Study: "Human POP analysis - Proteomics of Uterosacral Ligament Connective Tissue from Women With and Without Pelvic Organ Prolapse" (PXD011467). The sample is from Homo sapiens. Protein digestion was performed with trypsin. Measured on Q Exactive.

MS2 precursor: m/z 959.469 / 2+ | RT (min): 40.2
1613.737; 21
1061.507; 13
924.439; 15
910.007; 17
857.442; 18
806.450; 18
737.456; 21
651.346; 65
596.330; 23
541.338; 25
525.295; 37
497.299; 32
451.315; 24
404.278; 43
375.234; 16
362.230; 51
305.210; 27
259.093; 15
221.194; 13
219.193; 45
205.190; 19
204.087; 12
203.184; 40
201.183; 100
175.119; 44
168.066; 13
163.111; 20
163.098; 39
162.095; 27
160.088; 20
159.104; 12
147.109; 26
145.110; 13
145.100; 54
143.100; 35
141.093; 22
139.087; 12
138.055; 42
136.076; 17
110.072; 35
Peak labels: 175.119 y1+ +R | 375.234 y3+ +TV | 651.346 y5+ +FE | 924.439 y8+ +SAD | 1061.507 y9+ +H | 362.230 b1+ +(itraq8)-G | 525.295 b2+ +Y | 596.330 b3+ +A | 857.442 b5+ +FN | 497.299 a2+ | 110.072 immonium H | 136.076 immonium Y | 305.210 whole tag
ID: (itraq8)-GYAFNHSADFETVR
Conf.: 99%
Modifications: an iTRAQ 8-plex tag on the N-terminus; Formula: C79[13C]7H124N23[15N]O26; Theoretical neutral mass: 1916.9324 Da; Bond coverage: 8 of 13; Source protein: Actin-related protein 2 (ACTR2, P61160); Protein positions: 201-214; Protein's organism: Homo sapiens; Precursor neutral mass: 1916.923 Da